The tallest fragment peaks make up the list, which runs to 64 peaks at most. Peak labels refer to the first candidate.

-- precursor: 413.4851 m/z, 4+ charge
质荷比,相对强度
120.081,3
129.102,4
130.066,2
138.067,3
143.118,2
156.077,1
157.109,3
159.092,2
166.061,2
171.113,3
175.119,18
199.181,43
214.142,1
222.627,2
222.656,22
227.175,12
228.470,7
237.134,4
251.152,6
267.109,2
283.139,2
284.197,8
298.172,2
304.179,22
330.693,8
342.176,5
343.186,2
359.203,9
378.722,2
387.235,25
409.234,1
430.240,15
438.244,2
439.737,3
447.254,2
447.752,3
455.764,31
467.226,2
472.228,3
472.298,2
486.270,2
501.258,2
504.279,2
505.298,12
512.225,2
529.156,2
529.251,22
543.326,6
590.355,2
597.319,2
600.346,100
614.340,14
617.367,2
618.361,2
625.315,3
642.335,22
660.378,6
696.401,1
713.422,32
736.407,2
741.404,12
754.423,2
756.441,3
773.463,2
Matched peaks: {"y(1)": 175.12, "y(3)^2": 222.66, "y(5)": 660.38, "y(5)^2": 330.69, "y(6)": 773.46, "y(6)^2": 387.24, "y(7)^2": 455.76, "y(7)^3": 304.18, "y(8)^2": 505.30, "y(10)^2": 590.36, "b(2)": 343.19, "b(3)": 472.23, "b(4)": 529.25, "b(5)": 642.34, "b(6)": 741.40, "b(7)^2": 439.74, "y(1)-H2O": 157.11, "y(3)-NH3^2": 214.14, "y(6)-NH3": 756.44, "y(6)-NH3^2": 378.72, "y(7)-NH3^2": 447.25, "b(4)-NH3": 512.23, "b(5)-NH3": 625.32, "a(4)": 501.26, "a(5)": 614.34, "internal-GL-CO": 143.12, "internal-GL": 171.11, "internal-VH": 237.13, "internal-HI": 251.15, "internal-HISE": 467.23, "internal-SELR": 486.27, "W immonium": 159.09}
Peptide candidates:
1) RWEGLVHISELRR (0.99)
PTMs: none
Formula: C73H119N25O19
Error: -0.1 ppm
Explained intensity: 48%
Cleavages seen: 9 of 12
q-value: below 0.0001
Protein match: ATP-dependent RNA helicase DHX8 (DHX8, Q14562)
Protein positions: 290-302
Precursor neutral mass: 1649.911 Da

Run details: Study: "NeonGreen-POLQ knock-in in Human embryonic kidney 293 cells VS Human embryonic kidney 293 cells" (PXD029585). Biological source: Homo sapiens. Conditions of this sample: strain: HEK-293T; material: nuclear extract; extract: mNeonGreen-Trap immunoprecipitation. Cleavage enzyme: trypsin. Recorded with HCD fragmentation (instrument: Orbitrap Exploris 480).